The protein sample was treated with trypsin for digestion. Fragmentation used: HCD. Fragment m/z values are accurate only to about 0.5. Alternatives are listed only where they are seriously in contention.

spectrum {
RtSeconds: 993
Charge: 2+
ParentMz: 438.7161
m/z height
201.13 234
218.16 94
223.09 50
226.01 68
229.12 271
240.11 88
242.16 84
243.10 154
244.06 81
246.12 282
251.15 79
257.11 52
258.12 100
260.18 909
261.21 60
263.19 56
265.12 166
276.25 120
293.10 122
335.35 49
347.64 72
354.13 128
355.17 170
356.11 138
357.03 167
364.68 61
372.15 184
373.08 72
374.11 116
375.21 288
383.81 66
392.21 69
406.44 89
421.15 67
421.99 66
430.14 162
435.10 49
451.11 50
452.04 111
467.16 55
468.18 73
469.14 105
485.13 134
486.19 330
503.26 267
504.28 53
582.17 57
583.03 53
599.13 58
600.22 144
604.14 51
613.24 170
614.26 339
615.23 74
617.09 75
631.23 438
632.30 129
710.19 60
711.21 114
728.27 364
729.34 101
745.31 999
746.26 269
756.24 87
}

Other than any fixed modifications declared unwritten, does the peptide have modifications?
None.

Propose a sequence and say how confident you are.
MNQQDIK - 0.99

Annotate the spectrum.
260.18 [y2], 375.21 [y3], 503.26 [y4], 631.23 [y5], 745.31 [y6], 246.12 [b2], 374.11 [b3], 617.09 [b5], 242.16 [y2-H2O], 486.19 [y4-NH3], 614.26 [y5-NH3], 229.12 [b2-NH3], 357.03 [b3-NH3], 485.13 [b4-NH3], 599.13 [b5-H2O], 600.22 [b5-NH3], 218.16 [a2], 243.10 [y2-NH3 or y4-H2O^2], 504.28 [y4 M+1], 615.23 [y5-NH3 M+1], 632.30 [y5 M+1], 746.26 [y6 M+1]

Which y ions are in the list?
y2, y3, y4, y5 and y6.

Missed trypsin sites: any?
None present.

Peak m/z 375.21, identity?
The identity of the m/z 375.21 peak is y3: the last 3 residues (DIK), charge 1+.